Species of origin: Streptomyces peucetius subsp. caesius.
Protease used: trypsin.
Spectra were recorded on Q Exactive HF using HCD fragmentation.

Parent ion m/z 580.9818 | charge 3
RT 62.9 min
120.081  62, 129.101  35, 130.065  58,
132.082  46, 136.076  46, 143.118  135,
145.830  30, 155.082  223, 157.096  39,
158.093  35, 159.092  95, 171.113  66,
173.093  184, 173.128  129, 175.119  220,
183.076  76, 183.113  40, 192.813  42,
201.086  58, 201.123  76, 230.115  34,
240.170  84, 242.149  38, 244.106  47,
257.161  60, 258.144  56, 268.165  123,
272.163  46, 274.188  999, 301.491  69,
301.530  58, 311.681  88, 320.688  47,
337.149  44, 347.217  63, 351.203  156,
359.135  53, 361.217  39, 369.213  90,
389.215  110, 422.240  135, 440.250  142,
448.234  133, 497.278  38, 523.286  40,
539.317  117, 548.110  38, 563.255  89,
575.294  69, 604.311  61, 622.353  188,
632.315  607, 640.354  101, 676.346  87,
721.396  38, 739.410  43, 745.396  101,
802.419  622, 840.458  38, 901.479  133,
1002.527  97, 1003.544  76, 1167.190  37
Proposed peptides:
1. EAPGLTAVTVGLGWDVR 0.99
Formula: C78H125N21O24 | Calculated monoisotopic mass: 1739.9206 Da | Share of listed intensity explained: 71% | Cleavages seen: 10 of 16 | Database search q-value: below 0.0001 | From protein: TerD family protein (OGH68_16525, A0ABY6IAE5) | Protein positions: 16-32 | Protein's organism: Streptomyces peucetius | Measured neutral mass: 1739.924 Da
Annotation: y1 +R 175.119, y2 +V 274.188, y3 +D 389.215, y4 +W 575.294, y5 +G 632.315, y6 +L 745.396, y7 +G 802.419, y8 +V 901.479, y9 +T 1002.527, b2 +EA 201.086, b8 739.410, b9 +T 840.458, y1-NH3 158.093, y2-NH3 257.161, b2-H2O 183.076, b4-H2O 337.149, b8-H2O 721.396, a2 173.093, internal-VG-CO 129.101, internal-GL-CO 143.118, internal-PG 155.082, internal-VG 157.096, internal-GL 171.113, internal-VT-CO 173.128, internal-VT-H2O 183.113, internal-VT 201.123, internal-TVG 258.144, internal-PGL 268.165, internal-GLT 272.163, internal-GWD 359.135, internal-PGLT 369.213, internal-PGLTA 440.250, internal-PGLTAV 539.317, immonium W 159.092